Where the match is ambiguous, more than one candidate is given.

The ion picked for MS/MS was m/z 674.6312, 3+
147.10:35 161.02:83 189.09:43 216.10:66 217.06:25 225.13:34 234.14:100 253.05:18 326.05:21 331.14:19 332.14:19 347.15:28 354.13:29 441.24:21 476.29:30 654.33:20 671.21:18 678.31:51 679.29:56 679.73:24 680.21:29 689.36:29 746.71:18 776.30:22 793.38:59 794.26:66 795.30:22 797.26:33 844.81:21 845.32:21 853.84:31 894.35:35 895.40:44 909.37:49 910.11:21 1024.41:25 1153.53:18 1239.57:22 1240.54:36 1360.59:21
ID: TSQLTDHSEETN[Deamidated]SDELSK
ID confidence: fairly confident
Molecular formula: C80H128N22O39 | Monoisotopic mass: 2020.8709 Da | Mass error: +0.4 ppm | Cleavages seen: 12 of 17 | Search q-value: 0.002 | Precursor neutral mass: 2020.872 Da
Explained peaks:
| m/z | ion |
|---|---|
| 147.10 | y1 |
| 161.02 | a2 |
| 189.09 | b2 |
| 216.10 | y2-H2O or b4²⁺ |
| 234.14 | y2 |
| 347.15 | y3 |
| 476.29 | y4 |
| 678.31 | y6 |
| 679.73 | y12-H2O²⁺ |
| 746.71 | y13²⁺ |
| 776.30 | y7-NH3 |
| 793.38 | y7 |
| 797.26 | y14²⁺ |
| 844.81 | y15-NH3²⁺ or y15-H2O²⁺ |
| 853.84 | y15²⁺ |
| 894.35 | y8 |
| 1239.57 | y11 |

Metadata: Proteolysis: trypsin. The fragmentation method was HCD. Fragment m/z values are accurate only to about 0.5.